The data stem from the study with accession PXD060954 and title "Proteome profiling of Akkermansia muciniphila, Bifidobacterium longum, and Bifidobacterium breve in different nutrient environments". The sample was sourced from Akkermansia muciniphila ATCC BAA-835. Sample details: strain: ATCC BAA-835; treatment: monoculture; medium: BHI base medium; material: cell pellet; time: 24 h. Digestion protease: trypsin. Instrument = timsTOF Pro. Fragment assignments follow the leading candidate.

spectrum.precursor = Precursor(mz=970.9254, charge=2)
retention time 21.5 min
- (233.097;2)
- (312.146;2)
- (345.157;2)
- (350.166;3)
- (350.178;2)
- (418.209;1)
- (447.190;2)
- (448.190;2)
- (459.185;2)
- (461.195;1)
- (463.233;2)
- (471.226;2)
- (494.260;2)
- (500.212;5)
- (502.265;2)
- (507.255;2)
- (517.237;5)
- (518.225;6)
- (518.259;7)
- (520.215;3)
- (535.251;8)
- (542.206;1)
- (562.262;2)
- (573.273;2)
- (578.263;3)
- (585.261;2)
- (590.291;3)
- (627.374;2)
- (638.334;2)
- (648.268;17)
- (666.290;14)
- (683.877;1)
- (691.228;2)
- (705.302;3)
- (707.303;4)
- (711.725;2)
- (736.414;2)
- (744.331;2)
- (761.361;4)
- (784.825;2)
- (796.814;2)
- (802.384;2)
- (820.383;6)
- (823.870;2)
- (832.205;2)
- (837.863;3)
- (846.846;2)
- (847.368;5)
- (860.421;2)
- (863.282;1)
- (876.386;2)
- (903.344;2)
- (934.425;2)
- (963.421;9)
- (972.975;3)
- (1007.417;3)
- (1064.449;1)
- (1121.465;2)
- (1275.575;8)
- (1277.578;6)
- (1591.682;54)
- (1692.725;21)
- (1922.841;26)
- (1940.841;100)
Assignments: 518.26 y5 | 761.36 y7 | 876.39 y8 | 1007.42 y9 | 1121.47 y10 | 1591.68 y14 | 1692.73 y15 | 350.17 b3 | 578.26 b5 | 707.30 b6 | 820.38 b7 | 934.43 b8 | 744.33 y7-NH3 | 837.86 y15-H2O^2+ | 802.38 b7-H2O | 1940.84 precursor | 459.19 int. TPME | 471.23 int. PMEL
Sequence: TFTPMELNMDGWGANEK
Reliability: almost certain
PTMs: none | Molecular formula: C84H125N21O28S2 | Monoisotopic mass: 1939.8444 Da | Precursor error: -4.2 ppm | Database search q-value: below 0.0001 | Protein match: Glycoside hydrolase family 31 (Amuc_1008, B2UQU9) | Protein positions: 526-542 | Measured neutral mass: 1939.836 Da